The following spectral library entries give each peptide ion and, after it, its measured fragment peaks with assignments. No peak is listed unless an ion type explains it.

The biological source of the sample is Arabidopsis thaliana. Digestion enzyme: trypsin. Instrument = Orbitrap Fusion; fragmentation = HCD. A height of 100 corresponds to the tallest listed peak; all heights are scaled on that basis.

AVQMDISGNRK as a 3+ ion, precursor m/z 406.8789
86.096; 18 "imm. L/I"
101.070; 7 "imm. Q"
143.117; 100 "a2"
171.112; 17 "b2"
201.123; 14 "int. IS"
247.074; 6 "int. MD"
281.159; 7 "y5++"
337.700; 6 "y6++"
375.133; 5 "int. QMD"
395.214; 5 "y7++"
415.207; 5 "int. SGNR"
460.735; 5 "y8++"
474.278; 22 "y4"
515.757; 21 "y9-H2O++"
544.283; 9 "y5-NH3"
561.310; 69 "y5"
674.394; 20 "y6"
789.420; 33 "y7"
920.456; 7 "y8"
Confidence: 0.99

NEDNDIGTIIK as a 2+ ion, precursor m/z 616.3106
86.096; 14 "imm. L/I"
87.055; 14 "a1"
88.039; 30 "imm. D"
102.055; 18 "imm. E"
129.102; 11 "y1-H2O"
130.086; 12 "y1-NH3"
147.112; 35 "y1"
216.098; 77 "a2"
226.082; 36 "b2-H2O"
227.066; 15 "b2-NH3"
244.093; 47 "b2"
254.149; 14 "int. IGT-H2O"
260.197; 40 "y2"
272.161; 9 "int. IGT"
345.104; 12 "int. DND"
359.119; 12 "b3"
373.281; 24 "y3"
456.136; 13 "b4-NH3"
474.329; 15 "y4"
531.349; 97 "y5"
644.433; 54 "y6"
759.459; 32 "y7"
873.502; 46 "y8"
970.518; 8 "y9-H2O"
971.499; 7 "y9-NH3"
988.528; 100 "y9"
1117.572; 9 "y10"
Confidence: 0.99

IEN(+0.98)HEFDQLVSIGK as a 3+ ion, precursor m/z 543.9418
120.080; 11 "imm. F"
129.102; 24 "y1-H2O"
147.112; 16 "y1"
186.124; 12 "y2-H2O"
204.134; 100 "y2"
215.139; 33 "a2"
243.132; 13 "b2"
317.219; 25 "y3"
364.126; 23 "int. EN(+0.98)H-H2O"
382.137; 33 "int. EN(+0.98)H"
404.251; 99 "y4"
503.320; 65 "y5"
616.405; 28 "y6"
636.832; 19 "y11++"
685.339; 13 "y12-H2O++"
727.434; 20 "y7-NH3"
749.866; 32 "y13-H2O++"
758.874; 12 "y13++"
759.371; 19 "y13++ isotope"
859.485; 15 "y8"
886.366; 23 "b7"
996.412; 15 "b8-H2O"
1006.564; 24 "y9"
1014.420; 40 "b8"
1135.607; 25 "y10"
Confidence: 0.98